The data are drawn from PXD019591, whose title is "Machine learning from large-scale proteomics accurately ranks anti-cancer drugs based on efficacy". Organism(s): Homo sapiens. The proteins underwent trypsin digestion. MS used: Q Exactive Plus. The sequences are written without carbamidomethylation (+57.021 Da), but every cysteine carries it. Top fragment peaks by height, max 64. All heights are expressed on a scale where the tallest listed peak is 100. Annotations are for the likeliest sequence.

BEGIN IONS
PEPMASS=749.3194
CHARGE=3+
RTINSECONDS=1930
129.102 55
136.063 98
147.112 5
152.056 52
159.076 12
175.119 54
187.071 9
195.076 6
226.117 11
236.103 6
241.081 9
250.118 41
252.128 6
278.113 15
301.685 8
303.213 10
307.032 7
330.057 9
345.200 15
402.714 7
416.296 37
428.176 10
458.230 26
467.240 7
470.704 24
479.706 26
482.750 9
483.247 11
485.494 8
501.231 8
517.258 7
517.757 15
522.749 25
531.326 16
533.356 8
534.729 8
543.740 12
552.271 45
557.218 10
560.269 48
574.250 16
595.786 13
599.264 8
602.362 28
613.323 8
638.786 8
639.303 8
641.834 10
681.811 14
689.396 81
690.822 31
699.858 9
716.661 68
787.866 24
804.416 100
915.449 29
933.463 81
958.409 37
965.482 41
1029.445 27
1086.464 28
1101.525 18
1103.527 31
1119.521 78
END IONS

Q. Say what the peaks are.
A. 175.119 y1+; 303.213 y2+; 416.296 y3+; 531.326 y4+; 602.362 y5+; 301.685 y5++; 689.396 y6+; 345.200 y6++; 804.416 y7+; 402.714 y7++; 933.463 y8+; 467.240 y8++; 1119.521 y10+; 560.269 y10++; 595.786 y11++; 639.303 y12++; 958.409 y17++; 574.250 b5+; 915.449 y8-H2O+; 458.230 y8-H2O++; 522.749 y9-H2O++; 1101.525 y10-H2O+; 787.866 y15-H3PO4++; 226.117 b2-H2O+; 428.176 b4-NH3+; 557.218 b5-NH3+; 479.706 b9-H3PO4++; 1029.445 b10-H3PO4+; 1086.464 b11-H3PO4+; 543.740 b11-H3PO4++; 716.661 precursor-H3PO4+++; 159.076 internal SA; 187.071 internal GE

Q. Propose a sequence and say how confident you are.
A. KDSNELS[+79.9663]DSAGEEDSADLKR
Match confidence: strong
Other contenders: KDSNELSDS[+79.9663]AGEEDSADLKR (very weak)

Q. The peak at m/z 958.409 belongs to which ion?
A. The signal at m/z 958.409 corresponds to y17++, namely the last 17 residues (NELSDSAGEEDSADLKR), charge 2+.

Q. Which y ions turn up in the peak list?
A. y1, y2, y3, y4, y5, y6, y7, y8, y10, y11, y12 and y17.